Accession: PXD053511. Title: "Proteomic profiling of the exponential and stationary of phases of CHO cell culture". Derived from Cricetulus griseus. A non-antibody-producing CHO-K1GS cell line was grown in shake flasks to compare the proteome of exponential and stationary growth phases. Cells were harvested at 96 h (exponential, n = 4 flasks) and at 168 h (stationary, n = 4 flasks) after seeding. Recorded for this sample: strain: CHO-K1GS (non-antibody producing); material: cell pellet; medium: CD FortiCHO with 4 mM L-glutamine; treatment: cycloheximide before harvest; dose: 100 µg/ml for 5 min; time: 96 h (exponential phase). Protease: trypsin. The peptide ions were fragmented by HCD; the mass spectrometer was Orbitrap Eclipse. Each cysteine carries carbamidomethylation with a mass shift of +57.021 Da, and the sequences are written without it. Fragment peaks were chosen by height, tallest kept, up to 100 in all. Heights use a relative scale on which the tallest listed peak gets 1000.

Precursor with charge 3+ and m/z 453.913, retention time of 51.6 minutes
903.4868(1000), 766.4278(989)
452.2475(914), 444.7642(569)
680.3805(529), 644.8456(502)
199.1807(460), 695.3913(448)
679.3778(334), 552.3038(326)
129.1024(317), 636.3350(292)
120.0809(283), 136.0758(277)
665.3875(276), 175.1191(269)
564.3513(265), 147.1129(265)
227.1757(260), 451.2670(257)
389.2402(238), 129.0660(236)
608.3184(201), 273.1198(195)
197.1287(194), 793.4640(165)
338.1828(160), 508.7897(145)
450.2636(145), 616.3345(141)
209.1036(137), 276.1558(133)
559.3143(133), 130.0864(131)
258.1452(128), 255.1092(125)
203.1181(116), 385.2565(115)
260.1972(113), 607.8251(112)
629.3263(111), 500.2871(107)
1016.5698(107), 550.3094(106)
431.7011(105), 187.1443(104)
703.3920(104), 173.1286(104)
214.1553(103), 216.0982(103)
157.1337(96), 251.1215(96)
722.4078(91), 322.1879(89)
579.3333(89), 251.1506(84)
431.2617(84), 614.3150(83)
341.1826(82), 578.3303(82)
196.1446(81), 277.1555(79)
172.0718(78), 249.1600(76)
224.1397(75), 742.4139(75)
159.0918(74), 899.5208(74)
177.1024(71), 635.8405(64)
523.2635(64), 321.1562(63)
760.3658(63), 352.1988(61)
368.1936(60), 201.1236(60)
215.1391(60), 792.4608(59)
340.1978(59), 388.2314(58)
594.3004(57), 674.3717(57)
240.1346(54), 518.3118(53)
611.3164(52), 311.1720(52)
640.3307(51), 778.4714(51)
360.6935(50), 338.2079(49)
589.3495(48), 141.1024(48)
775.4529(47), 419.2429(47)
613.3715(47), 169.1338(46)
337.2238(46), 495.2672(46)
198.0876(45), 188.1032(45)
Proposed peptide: AGNTIHAMLLYR
Est. probability: 99%
Modified residues: none
Elemental formula: C60H98N18O16S
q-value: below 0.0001
Neutral mass: 1358.717 Da
Residues the ladder does not order: none
Interpreted peaks: 175.1191 y1, 338.1828 y2, 451.2670 y3, 564.3513 y4, 695.3913 y5, 766.4278 y6, 903.4868 y7, 452.2475 y7++, 1016.5698 y8, 508.7897 y8++, 559.3143 y9++, 616.3345 y10++, 644.8456 y11++, 129.0660 b2, 594.3004 b6, 321.1562 y2-NH3, 550.3094 y9-H2O++, 607.8251 y10-NH3++, 635.8405 y11-H2O++, 636.3350 y11-NH3++, 172.0718 int GN, 187.1443 int TI-CO, 188.1032 int NT-CO, 197.1287 int TI-H2O, 198.0876 int NT-H2O, 209.1036 int HA, 215.1391 int TI, 216.0982 int NT, 249.1600 int LY-CO, 251.1506 int IH, 255.1092 int GNT-H2O, 273.1198 int GNT, 277.1555 int LY, 322.1879 int IHA, 352.1988 int TIH, 136.0758 Imm-Y
Likely also present: ILTFGQVK [z=2] - 147.1129 y1, 227.1757 b2, 431.2617 y4, 578.3303 y5, 679.3778 y6, 792.4608 y7